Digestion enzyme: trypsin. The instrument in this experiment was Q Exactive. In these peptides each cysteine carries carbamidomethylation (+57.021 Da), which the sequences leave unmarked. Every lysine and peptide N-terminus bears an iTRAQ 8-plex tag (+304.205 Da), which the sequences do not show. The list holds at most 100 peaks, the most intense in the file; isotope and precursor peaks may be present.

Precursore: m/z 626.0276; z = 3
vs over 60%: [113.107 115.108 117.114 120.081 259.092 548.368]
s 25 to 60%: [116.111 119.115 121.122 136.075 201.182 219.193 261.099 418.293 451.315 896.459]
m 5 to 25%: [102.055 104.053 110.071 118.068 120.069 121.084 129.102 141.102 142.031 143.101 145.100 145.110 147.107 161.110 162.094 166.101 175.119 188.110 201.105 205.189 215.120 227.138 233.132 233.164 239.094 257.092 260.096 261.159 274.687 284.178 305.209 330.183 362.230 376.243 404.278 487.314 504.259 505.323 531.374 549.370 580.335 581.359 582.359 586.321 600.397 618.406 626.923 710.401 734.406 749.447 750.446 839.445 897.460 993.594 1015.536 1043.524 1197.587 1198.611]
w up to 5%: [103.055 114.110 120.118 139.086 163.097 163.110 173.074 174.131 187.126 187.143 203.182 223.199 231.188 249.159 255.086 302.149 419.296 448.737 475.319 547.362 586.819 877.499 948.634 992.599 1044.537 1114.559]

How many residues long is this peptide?
It has 11 residues.

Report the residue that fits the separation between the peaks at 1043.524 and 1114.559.
The observed gap, 71.035, agrees with the residue mass of alanine (A), 71.037.

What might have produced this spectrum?
1) LYEEGFATIPK (prob. 99%)

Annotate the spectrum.
- Imm-E, 102.06
- tag reporter, 113.11
- tag reporter, 114.11
- tag reporter, 115.11
- tag reporter, 116.11
- tag reporter, 117.11
- tag reporter, 119.12
- tag reporter, 120.12
- tag reporter, 121.12
- Imm-Y, 136.08
- y2++, 274.69
- whole tag, 305.21
- b1, 418.29
- b1 13C, 419.30
- y1, 451.32
- y2, 548.37
- y2 13C, 549.37
- b2, 581.36
- b2 13C, 582.36
- b3, 710.40
- b4, 839.45
- b5, 896.46
- b5 13C, 897.46
- a6, 1015.54
- b6, 1043.52
- b6 13C, 1044.54
- b7, 1114.56
- b8-H2O, 1197.59

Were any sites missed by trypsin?
Zero missed sites.